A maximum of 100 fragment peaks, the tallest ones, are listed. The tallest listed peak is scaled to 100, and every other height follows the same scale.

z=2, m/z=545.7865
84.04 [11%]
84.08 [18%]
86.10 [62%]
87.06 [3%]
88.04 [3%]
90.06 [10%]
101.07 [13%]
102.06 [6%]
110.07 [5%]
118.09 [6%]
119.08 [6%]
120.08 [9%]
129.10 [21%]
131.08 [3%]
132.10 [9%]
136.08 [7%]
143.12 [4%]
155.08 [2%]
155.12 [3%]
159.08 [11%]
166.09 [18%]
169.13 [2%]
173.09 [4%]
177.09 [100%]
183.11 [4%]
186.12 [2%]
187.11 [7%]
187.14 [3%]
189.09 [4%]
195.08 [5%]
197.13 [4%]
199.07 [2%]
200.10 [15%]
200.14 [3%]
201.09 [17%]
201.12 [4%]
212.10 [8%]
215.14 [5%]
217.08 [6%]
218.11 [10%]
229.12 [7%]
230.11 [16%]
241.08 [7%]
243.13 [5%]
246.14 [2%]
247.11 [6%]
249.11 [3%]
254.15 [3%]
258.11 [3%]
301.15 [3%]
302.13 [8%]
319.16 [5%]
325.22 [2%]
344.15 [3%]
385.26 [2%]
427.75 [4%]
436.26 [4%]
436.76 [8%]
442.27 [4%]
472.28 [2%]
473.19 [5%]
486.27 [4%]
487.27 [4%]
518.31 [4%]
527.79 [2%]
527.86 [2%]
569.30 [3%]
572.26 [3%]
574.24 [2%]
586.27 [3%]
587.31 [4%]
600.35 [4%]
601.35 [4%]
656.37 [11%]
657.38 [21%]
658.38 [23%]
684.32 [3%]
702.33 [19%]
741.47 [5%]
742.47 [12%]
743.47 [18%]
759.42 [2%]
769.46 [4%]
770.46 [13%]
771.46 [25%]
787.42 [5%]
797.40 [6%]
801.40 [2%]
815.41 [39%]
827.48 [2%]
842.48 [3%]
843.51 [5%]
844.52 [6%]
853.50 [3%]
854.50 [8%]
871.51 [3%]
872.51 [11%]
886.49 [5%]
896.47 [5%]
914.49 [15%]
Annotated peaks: imm E-H2O 84.04; imm K-NH3 84.08; imm L/I 86.10; imm D 88.04; y(1) 90.06; imm E 102.06; y(2)-H2O 159.08; y(2) 177.09; b(3)-H2O 325.22; internal DDL 344.15; b(4) 472.28; internal IEDD 473.19; b(5)-H2O 569.30; b(5) 587.31; b(6)-H2O 684.32; b(6) 702.33; a(7) 787.42; b(7)-H2O 797.40; b(7) 815.41; a(8) 886.49; b(8)-H2O 896.47; b(8) 914.49
Top candidate: KTIEDDLVSA (confident)
Molecular formula: C46H79N11O19; Bonds covered: 6 of 9; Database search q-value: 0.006; Species: Homo sapiens

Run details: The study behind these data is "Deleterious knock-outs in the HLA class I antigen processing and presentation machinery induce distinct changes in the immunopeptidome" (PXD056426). organism=Homo sapiens. Experimental condition: strain: HAP1; material: cultured cells; extract: HLA class I immunopeptides (W6/32 immunoprecipitation). Which protease was used? None; the peptides were measured undigested. The instrument in this experiment was Q Exactive HF; ions were fragmented by HCD.